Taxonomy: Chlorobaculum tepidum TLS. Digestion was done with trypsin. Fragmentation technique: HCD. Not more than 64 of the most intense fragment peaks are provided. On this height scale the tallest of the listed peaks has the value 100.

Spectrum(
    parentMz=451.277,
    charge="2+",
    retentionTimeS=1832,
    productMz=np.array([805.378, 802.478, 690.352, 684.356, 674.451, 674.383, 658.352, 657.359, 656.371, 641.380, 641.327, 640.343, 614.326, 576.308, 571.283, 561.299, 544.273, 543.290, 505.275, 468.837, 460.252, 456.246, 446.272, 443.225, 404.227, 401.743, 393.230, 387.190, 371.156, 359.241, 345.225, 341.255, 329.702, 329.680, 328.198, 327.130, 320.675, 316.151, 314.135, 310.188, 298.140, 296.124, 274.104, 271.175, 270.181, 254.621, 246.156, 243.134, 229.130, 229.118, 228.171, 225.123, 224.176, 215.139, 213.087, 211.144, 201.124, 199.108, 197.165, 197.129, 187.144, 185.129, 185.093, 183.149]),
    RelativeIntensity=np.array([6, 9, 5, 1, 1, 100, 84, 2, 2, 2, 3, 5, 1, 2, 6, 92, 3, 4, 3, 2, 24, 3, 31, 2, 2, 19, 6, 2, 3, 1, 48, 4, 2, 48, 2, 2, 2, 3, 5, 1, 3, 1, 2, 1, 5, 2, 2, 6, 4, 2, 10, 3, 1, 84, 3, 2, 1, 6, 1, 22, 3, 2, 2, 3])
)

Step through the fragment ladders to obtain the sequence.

Precursor m/z 451.277 at 2+ works out to 900.539 Da neutral mass.

y series, C-terminal residue first, counted from water plus a proton (19.018):
y2 246.156: +227.138 = perhaps A + R, or L/I + N, or Q + V (order unknown)
y3 359.241: +113.085 = L/I
y4 446.272: +87.031 = S
y5 561.299: +115.027 = D
y6 674.383: +113.084 = L/I
y7 802.478: +128.095 = K
The gap from the last y ion to the whole peptide (MH+) is 99.07, which corresponds to V

From a start of one proton (1.007), the b ions read from the N-terminal end:
b2 228.171: +227.164 = perhaps K + V (order unknown)
b3 341.255: +113.084 = L/I

Reading, N- to C-terminus: VKLDSL[gap 227.138] (unresolved stretches are given as masses). L is written for L/I.

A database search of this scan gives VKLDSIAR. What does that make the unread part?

Gap 227.138 -> AR (227.138)
The whole peptide comes to 900.539 Da, against 900.539 measured.

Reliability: near certain, 99%
Labelled peaks: int IA 185.129 | int SI 201.124 | b2-NH3+ 211.144 | b2+ 228.171 | int LD 229.118 | y2-NH3+ 229.130 | y2+ 246.156 | int LDS-H2O 298.140 | int LDS 316.151 | b3+ 341.255 | y3+ 359.241 | int DSIA 387.190 | y7-NH3++ 393.230 | y7++ 401.743 | y4+ 446.272 | y5-H2O+ 543.290 | y5-NH3+ 544.273 | y5+ 561.299 | y6-H2O+ 656.371 | y6-NH3+ 657.359 | y6+ 674.383 | y7+ 802.478